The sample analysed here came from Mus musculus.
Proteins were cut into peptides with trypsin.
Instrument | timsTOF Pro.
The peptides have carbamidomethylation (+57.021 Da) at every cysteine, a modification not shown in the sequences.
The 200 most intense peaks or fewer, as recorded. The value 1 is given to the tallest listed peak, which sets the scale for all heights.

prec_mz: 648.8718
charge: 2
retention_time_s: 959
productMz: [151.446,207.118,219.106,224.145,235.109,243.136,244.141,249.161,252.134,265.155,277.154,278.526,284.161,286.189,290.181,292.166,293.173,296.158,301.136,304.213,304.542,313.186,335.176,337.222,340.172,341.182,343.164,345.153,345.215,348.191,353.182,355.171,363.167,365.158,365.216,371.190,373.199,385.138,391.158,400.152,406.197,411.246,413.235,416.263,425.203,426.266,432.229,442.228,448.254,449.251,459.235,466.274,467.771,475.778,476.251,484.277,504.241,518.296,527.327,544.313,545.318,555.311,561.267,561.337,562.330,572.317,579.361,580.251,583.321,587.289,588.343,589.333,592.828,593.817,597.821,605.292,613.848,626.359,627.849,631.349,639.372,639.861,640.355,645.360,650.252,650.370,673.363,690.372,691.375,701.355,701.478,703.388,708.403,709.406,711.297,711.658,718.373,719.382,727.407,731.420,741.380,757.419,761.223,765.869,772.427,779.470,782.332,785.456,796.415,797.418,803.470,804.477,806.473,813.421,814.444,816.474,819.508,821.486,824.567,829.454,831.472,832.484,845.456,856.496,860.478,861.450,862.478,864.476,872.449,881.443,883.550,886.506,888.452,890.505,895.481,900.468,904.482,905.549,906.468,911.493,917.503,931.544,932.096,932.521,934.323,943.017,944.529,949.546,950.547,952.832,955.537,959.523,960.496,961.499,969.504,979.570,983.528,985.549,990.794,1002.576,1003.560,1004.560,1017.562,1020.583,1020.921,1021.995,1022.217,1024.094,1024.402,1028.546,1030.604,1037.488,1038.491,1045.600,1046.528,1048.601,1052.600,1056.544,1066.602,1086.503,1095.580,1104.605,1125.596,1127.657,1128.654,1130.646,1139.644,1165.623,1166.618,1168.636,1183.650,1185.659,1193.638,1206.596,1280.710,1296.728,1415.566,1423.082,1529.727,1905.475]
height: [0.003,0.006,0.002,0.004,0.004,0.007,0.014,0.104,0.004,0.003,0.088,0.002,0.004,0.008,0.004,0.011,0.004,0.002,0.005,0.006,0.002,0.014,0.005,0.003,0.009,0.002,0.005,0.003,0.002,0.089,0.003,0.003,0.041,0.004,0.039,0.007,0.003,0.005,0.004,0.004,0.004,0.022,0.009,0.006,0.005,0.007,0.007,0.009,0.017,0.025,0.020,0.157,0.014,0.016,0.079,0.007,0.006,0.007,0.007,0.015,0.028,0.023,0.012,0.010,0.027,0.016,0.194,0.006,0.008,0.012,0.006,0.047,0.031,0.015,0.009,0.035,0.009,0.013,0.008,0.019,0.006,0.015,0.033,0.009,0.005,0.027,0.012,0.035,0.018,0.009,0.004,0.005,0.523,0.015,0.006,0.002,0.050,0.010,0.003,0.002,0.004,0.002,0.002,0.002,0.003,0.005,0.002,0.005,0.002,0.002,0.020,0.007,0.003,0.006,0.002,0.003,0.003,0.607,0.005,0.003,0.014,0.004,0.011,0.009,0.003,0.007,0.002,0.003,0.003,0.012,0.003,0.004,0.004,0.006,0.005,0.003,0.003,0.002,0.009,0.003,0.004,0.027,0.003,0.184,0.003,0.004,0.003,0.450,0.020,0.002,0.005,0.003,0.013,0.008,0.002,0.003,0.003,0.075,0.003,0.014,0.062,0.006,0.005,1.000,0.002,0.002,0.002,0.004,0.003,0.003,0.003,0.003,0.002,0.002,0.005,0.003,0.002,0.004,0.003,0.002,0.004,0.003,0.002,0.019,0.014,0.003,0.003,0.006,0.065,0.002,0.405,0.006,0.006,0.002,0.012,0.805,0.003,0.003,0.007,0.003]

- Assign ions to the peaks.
  y3 466.274, y4 579.361, y5 708.403, y6 821.486, y6 2+ 411.246, y7 949.546, y8 1020.583, y9 1183.650, b2 277.154, b3 348.191, b4 476.251, b5 589.333, b6 718.373, y2-NH3 286.189, y3-NH3 449.251, y4-NH3 562.330, y6-H2O 803.470, y7-NH3 932.521, y8-H2O 1002.576, y8-NH3 1003.560, y9-NH3 1166.618, y9-H2O 2+ 583.321, b6-NH3 701.355, b9-H2O 1104.605, a2 249.161, a4 448.254, a5 561.337, precursor-H2O 2+ 639.861, precursor-NH3 2+ 640.355, precursor 1296.728, int YA 235.109, int YK 292.166, int AQL 313.186, int QLE-H2O 353.182, int YAQ 363.167, int QLE 371.190, int EIY 406.197, int AQLE 442.228, int QLEI 484.277, y5 iso1 709.406, b6 iso1 719.382, y6-H2O iso1 804.477, y7 iso1 950.547, y8-NH3 iso1 1004.560

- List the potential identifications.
  LYAQLEIYKR
Confidence: high

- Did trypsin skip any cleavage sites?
  The number of missed sites is 1: after K9.

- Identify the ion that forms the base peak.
  m/z 1020.583 is due to y8, that is, the last 8 residues (AQLEIYKR), charge 1+.